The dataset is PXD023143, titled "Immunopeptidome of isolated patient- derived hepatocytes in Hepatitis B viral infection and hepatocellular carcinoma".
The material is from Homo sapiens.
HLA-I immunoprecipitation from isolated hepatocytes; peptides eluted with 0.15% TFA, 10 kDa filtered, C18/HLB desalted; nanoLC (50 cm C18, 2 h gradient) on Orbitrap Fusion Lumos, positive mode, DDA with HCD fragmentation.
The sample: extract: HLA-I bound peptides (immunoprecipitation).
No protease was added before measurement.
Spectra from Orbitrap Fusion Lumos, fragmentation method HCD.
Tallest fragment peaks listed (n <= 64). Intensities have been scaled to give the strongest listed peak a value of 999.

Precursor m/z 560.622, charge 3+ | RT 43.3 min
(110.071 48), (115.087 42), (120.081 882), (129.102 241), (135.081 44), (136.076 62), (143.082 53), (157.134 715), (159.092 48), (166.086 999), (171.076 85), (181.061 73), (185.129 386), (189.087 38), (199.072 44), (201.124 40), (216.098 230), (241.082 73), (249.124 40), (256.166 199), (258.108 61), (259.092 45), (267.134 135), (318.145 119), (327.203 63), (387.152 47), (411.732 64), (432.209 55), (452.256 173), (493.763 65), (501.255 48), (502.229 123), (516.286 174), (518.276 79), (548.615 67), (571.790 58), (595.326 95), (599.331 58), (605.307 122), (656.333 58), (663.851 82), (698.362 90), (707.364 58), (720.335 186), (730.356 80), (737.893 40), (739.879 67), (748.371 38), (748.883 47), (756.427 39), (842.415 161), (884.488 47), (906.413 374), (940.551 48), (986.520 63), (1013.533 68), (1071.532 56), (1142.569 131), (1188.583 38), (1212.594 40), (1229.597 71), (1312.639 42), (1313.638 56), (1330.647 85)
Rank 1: AIAAKEKDIQEESTF
Match probability: 99%
PTMs: none; Chemical formula: C73H118N18O27; Explained intensity: 53%; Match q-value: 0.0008; Species: Homo sapiens; Order not shown by the fragments: A1-I2, K5-I9, Q10-E11
Annotated peaks:
m/z 115.087: int(AA-CO)
m/z 120.081: immonium F
m/z 143.082: int(AA)
m/z 157.134: a(2)
m/z 166.086: y(1)
m/z 171.076: int(ST-H2O)
m/z 185.129: b(2)
m/z 189.087: int(ST)
m/z 241.082: int(EE-H2O)
m/z 249.124: y(2)-H2O
m/z 256.166: b(3)
m/z 258.108: int(QE)
m/z 259.092: int(EE)
m/z 267.134: y(2)
m/z 327.203: b(4)
m/z 387.152: int(QEE)
m/z 599.331: b(11)^2+
m/z 663.851: b(12)^2+
m/z 698.362: b(13)-H2O^2+
m/z 707.364: b(13)^2+
m/z 748.371: y(13)^2+
m/z 748.883: b(14)-H2O^2+
m/z 940.551: b(9)